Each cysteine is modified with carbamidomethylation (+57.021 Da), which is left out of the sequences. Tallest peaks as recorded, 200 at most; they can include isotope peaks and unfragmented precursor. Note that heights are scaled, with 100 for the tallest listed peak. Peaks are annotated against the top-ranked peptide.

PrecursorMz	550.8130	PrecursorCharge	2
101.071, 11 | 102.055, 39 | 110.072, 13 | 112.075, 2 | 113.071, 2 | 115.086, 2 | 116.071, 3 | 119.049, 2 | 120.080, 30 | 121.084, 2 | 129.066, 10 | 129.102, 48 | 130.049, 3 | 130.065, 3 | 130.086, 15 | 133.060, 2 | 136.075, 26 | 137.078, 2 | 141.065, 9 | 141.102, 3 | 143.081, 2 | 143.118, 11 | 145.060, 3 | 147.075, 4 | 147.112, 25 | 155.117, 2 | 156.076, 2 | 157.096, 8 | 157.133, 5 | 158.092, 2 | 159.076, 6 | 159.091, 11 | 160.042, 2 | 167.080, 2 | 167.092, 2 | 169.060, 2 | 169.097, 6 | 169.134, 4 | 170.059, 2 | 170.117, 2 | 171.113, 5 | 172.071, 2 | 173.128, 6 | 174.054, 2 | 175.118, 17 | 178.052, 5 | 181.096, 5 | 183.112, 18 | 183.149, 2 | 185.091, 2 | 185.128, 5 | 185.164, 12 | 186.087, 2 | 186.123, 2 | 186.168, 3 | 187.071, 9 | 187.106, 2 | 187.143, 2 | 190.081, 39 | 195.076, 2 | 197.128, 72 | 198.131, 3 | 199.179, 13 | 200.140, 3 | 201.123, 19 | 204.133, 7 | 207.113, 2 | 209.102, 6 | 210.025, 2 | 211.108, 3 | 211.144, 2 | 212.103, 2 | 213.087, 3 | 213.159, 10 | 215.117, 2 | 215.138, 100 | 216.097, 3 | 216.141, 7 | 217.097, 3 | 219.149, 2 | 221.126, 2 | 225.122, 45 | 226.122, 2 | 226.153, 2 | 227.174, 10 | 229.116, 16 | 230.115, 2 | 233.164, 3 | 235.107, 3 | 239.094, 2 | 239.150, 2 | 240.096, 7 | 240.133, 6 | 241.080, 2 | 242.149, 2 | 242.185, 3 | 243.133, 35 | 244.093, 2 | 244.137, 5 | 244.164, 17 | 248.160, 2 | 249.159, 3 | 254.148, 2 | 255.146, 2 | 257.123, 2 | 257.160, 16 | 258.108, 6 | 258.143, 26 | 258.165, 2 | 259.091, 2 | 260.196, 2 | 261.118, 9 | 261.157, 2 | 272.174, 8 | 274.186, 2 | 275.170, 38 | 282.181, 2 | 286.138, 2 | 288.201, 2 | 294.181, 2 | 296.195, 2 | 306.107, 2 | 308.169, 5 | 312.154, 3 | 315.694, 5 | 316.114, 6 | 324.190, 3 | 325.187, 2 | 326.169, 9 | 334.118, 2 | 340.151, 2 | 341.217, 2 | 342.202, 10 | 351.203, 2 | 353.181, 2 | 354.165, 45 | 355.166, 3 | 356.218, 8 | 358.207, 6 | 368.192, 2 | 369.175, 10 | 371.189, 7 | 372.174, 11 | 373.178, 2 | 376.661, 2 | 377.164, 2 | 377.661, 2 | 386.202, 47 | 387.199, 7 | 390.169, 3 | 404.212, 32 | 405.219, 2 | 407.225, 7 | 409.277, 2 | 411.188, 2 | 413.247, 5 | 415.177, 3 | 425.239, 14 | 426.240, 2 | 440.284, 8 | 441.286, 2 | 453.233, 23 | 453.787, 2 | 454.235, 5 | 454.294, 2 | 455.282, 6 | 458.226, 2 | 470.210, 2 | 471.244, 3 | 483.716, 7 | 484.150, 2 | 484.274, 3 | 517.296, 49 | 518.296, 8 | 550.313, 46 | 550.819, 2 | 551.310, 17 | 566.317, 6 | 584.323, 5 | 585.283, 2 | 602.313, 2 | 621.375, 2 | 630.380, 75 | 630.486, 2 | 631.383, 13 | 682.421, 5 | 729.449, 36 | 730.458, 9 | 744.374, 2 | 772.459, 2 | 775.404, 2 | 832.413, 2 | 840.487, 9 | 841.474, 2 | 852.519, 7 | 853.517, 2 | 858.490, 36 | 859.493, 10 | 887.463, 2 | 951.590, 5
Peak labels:
  147.112 y1
  275.170 y2
  404.212 y3
  517.296 y4
  630.380 y5
  315.694 y5^2
  729.449 y6
  858.490 y7
  243.133 b2
  372.174 b3
  471.244 b4
  584.323 b5
  129.102 y1-18
  130.086 y1-17
  257.160 y2-18
  258.143 y2-17
  386.202 y3-18
  840.487 y7-18
  225.122 b2-18
  354.165 b3-18
  453.233 b4-18
  566.317 b5-18
  102.055 a1
  215.138 a2
  185.164 internal VL-28
  199.179 internal LI-28
  201.123 internal EV-28
  211.108 internal EV-18
  213.159 internal VL
  227.174 internal LI
  229.116 internal EV
  240.096 internal EQ-18
  258.108 internal EQ
  324.190 internal LEV-18
  342.202 internal LEV
  353.181 internal IEQ-18
  356.218 internal LIE
  371.189 internal IEQ
  455.282 internal LEVL
  484.274 internal LIEQ
  101.071 imm(Q)
  186.168 internal VL-28+i
  216.141 a2+i
  244.137 b2+i
  258.165 y2-18+i
  355.166 b3-18+i
  373.178 b3+i
  405.219 y3+i
  454.235 b4-18+i
  518.296 y4+i
  631.383 y5+i
  730.458 y6+i
  859.493 y7+i
Proposed sequence: ELEVLIEQK
Reliability: 99%
Lower-ranked matches: none
Modified residues: none
Calculated mass: 1099.6125 Da
Precursor error: -0.9 ppm
Bonds covered: 7 of 8
Source protein: Glucosidase 2 subunit beta (DDB_G0271120, Q55BK1)
Position in protein: 180-188
Protein's organism: Dictyostelium discoideum
Precursor neutral mass: 1099.611 Da

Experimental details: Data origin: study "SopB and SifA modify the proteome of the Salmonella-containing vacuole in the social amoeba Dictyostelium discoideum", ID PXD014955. Species in the dataset: Dictyostelium discoideum and Salmonella enterica subsp. enterica serovar Typhimurium str. 14028S. The sample: fraction: gel slice 6. The digest was prepared with trypsin. How were the spectra acquired? On Q Exactive, using HCD.